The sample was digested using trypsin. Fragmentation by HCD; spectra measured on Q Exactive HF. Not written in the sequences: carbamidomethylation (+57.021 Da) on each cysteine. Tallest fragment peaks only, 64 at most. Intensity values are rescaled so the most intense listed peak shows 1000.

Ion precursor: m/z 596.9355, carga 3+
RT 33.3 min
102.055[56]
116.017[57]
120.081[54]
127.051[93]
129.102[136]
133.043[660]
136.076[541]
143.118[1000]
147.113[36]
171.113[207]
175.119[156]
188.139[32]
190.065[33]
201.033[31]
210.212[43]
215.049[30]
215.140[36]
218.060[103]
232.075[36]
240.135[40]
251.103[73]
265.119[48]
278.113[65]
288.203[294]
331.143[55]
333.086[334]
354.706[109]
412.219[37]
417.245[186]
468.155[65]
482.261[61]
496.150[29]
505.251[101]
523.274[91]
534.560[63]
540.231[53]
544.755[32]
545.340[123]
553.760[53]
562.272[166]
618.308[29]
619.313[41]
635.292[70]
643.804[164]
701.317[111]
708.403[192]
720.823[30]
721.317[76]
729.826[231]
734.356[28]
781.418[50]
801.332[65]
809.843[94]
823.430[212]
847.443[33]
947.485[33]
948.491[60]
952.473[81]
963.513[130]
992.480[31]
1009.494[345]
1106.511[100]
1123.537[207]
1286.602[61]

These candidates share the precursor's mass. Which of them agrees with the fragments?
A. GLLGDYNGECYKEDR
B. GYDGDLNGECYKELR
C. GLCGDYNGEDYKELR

Answer: C (GLCGDYNGEDYKELR).

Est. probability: 0.99
Fragment ions: a2 (143.12) | C(cam) immonium (133.04) | Y immonium (136.08) | y8 (1009.49) | int. CGD (333.09) | y2 (288.20) | y12^2 (729.83) | y6 (823.43) | b2 (171.11) | y9 (1123.54) | y5 (708.40) | y3 (417.25) | y9^2 (562.27) | y10^2 (643.80) | y1 (175.12) | y4 (545.34) | y11^2 (701.32) | y5^2 (354.71) | int. CG (218.06) | y8^2 (505.25) | y9-NH3 (1106.51) | y13^2 (809.84) | y7 (952.47) | y12-NH3^2 (721.32) | y10-NH3^2 (635.29) | y13-NH3^2 (801.33) | int. YN (278.11) | y10 (1286.60) | E immonium (102.06) | b3 (331.14) | y9-NH3^2 (553.76) | y13^3 (540.23) | y6^2 (412.22) | int. CG-CO (190.07) | y12-H2O^2 (720.82) | int. CGDY (496.15)